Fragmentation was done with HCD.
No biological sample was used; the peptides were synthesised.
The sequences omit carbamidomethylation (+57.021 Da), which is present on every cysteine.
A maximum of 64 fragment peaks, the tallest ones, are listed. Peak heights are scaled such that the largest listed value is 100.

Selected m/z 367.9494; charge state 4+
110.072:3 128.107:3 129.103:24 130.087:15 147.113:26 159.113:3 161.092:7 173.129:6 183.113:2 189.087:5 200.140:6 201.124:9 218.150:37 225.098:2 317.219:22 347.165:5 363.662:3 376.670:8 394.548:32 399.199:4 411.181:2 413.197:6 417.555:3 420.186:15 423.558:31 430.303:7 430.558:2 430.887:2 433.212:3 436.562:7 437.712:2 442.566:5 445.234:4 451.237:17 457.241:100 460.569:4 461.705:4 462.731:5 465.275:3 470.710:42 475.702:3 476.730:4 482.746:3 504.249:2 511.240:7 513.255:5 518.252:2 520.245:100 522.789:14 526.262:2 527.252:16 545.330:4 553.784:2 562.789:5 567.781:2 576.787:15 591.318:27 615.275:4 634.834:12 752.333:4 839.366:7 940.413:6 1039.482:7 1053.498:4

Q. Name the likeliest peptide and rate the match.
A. VTSHDREVDIVAK, firm

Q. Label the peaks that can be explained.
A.
y1: 147.113
y2: 218.150
y3: 317.219
y3++: 159.113
y4: 430.303
y5: 545.330
y8++: 465.275
y9++: 522.789
y10++: 591.318
y10+++: 394.548
y11++: 634.834
y11+++: 423.558
y12+++: 457.241
b2: 201.124
b7++: 413.197
b8++: 462.731
b9: 1039.482
b9++: 520.245
b9+++: 347.165
b10++: 576.787
y1-H2O: 129.103
y1-NH3: 130.087
y2-H2O: 200.140
b2-H2O: 183.113
b9-H2O++: 511.240
b10-H2O++: 567.781
a2: 173.129
internal TS-CO: 161.092
internal TS: 189.087
internal SH: 225.098
immonium H: 110.072